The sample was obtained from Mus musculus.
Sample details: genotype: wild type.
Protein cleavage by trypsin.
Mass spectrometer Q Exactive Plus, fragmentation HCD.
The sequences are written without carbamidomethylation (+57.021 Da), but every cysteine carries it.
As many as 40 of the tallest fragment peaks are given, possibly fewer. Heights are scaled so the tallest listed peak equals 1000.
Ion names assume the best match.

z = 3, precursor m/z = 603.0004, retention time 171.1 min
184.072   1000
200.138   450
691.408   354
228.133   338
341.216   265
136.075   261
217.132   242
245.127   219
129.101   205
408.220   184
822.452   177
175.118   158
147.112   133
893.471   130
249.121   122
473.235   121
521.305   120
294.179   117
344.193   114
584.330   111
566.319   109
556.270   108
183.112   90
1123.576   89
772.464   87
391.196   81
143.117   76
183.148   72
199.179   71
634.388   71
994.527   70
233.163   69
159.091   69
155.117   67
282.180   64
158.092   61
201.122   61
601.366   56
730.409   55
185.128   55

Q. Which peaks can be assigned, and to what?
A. y1-18 129.101, y1 147.112, a2 200.138, b2 228.133, y2 294.179, b3 341.216, int(PFV) 344.193, y3-17 391.196, y3 408.220, int(PFVE) 473.235, y4 521.305, y5 634.388, y6 691.408, y7 822.452, y9 994.527, y10 1123.576

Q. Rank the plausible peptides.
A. NLIPFVETAMGLLNFK [very high, 99%]

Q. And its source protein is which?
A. Citramalyl-CoA lyase, mitochondrial (Clybl, Q8R4N0), residues 163 to 178.

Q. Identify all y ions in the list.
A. y1, y2, y3, y4, y5, y6, y7, y9 and y10.

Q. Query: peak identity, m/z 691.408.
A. What appears at m/z 691.408 is y6, namely the last 6 residues (GLLNFK), charge 1+.

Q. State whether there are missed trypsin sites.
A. Zero missed sites.